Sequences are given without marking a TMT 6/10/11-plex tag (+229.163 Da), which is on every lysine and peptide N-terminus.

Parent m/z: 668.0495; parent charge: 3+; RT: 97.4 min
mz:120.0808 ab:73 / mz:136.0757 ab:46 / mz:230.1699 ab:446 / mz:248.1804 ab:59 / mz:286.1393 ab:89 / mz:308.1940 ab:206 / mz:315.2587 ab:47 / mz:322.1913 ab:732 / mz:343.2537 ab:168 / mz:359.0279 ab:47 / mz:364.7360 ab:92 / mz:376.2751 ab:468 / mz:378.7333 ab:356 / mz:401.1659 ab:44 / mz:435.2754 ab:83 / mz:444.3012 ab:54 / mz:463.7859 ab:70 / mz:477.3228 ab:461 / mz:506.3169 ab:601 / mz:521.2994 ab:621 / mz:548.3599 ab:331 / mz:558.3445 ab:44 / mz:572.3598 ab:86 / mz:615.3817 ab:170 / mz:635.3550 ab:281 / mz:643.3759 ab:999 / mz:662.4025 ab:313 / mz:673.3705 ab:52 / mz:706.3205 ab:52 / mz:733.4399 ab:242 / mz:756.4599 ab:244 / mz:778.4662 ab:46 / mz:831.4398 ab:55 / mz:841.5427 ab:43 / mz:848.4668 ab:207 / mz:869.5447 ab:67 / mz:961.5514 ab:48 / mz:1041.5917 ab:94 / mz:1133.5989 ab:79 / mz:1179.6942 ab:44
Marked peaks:
643.38	b3
322.19	b3^2+
521.30	b7^2+
506.32	b2
376.28	y1
477.32	y2
230.17	intact tag
378.73	b4^2+
548.36	y3
662.40	y4
635.36	b9^2+
756.46	b4
733.44	y5
848.47	y6
615.38	a3
343.25	b1
1041.59	b7
286.14	int LGD
435.28	b5^2+
1133.60	y9
463.79	b6^2+
869.54	b5
831.44	y6-NH3
961.55	y7
315.26	a1
136.08	immonium Y
401.17	int GDLD
841.54	a5
Plausible peptides: {"LYHLLGDLDANATK": "99%"}
Mods: only the fixed ones | Chemical formula: C85[13C]8H150N20[15N]2O26 | Calculated mass: 2001.1301 Da | Matched intensity: 90% | From protein: Precocious dissociation of sisters 5, isoform A (pds5, A1Z8S6) | Position in protein: 471-484 | Precursor neutral mass: 2001.127 Da | Residues the ladder does not order: none

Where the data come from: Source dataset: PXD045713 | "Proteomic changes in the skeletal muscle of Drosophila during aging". The analysed material came from Drosophila melanogaster. The sample: run type: fraction series; strain: w1118; material: thorax (skeletal muscle), male; mixed conditions: age 1 week and 8 weeks; fraction: 9. The digest was prepared with trypsin. Instrument used: Orbitrap Fusion. Fragmentation used: HCD.